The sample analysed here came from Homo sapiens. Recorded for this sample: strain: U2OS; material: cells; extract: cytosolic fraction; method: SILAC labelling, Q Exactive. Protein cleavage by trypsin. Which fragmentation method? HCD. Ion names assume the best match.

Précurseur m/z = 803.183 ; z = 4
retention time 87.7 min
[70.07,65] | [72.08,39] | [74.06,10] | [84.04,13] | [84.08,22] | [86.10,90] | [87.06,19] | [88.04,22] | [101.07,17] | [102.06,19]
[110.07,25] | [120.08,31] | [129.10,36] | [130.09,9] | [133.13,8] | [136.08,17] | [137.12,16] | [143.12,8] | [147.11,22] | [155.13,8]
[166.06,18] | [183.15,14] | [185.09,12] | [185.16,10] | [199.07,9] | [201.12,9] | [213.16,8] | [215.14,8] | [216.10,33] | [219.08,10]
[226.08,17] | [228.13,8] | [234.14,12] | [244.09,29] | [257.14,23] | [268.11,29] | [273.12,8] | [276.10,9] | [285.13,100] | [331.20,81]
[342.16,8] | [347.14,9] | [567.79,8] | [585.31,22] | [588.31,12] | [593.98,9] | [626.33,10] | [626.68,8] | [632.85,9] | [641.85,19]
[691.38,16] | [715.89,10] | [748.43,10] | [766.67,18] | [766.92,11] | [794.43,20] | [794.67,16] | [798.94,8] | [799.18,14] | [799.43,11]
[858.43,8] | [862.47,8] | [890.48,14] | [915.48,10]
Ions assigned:
immonium P 70.07
immonium V 72.08
y1++ 74.06
immonium E-H2O 84.04
immonium K-NH3 84.08
immonium L/I 86.10
immonium N 87.06
immonium D 88.04
immonium Q 101.07
immonium E 102.06
immonium H 110.07
immonium F 120.08
y1-H2O+ 129.10
y1-NH3+ 130.09
y1+ 147.11
PS internal 185.09
LV-CO internal 185.16
TV internal 201.12
LV internal 213.16
IT internal 215.14
EN-CO internal 216.10
EN-H2O internal 226.08
IN internal 228.13
y2+ 234.14
EN internal 244.09
a2+ 257.14
b2+ 285.13
y3+ 331.20
b3+ 342.16
b11++ 585.31
b17+++ 593.98
b18+++ 626.33
b12-H2O++ 632.85
b12++ 641.85
b13++ 691.38
y12++ 715.89
precursor-NH3++++ 798.94
precursor-NH3++++ M+1 799.18
precursor-NH3++++ M+2 799.43
y15++ 858.43
b17++ 890.48
Ranking: {"FHGTVKAENGKLVINGNPITIFQERDPSK": 0.90}
Modified residues: none
Intensity explained: 77%
Protein: Glyceraldehyde-3-phosphate dehydrogenase (GAPDH, P04406)
Order not fixed by the main ion series: F1-H2, T4-K11, N15-N17, I19-D26